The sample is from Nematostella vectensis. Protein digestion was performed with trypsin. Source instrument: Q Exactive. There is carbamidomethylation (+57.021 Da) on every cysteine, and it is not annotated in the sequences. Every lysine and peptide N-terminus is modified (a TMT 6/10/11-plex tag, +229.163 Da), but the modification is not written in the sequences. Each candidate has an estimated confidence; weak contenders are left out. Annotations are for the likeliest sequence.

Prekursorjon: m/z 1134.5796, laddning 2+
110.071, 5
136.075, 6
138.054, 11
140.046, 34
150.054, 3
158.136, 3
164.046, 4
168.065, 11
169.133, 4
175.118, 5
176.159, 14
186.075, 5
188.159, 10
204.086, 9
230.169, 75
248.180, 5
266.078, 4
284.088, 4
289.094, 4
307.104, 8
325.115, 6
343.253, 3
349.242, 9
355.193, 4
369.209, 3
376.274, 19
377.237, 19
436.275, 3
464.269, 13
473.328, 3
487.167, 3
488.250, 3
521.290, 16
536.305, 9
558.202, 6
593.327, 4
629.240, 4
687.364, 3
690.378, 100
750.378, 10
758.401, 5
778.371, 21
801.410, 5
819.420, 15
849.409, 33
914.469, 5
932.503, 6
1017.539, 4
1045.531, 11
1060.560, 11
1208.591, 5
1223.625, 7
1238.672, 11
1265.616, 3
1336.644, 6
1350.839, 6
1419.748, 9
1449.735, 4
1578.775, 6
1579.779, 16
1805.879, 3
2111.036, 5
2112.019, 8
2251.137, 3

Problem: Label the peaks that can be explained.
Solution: y1 +K = 376.27; y2 +C = 536.31; y3 +G = 593.33; y4 +P = 690.38; y5 +E = 819.42; y6 +I = 932.50; y8 +GA = 1060.56; y9 +Y = 1223.63; y11 +PV = 1419.75; b1 +F = 377.24; b2 +S = 464.27; b3 +G = 521.29; b5 +PC = 778.37; b6 +A = 849.41; b8 +PV = 1045.53; b9 +Y = 1208.59; b10 +G = 1265.62; b11 +A = 1336.64; b12 +I = 1449.74; b13 +E = 1578.78; y5-H2O = 801.41; a1 = 349.24; a2 = 436.28; a5 = 750.38; a8 = 1017.54; int. PVYGA = 488.25; immonium Y = 136.08; cleaved tag = 230.17

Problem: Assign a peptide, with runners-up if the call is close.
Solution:
1. FSGPCAPVYGAIEPGCK (confidence 0.99)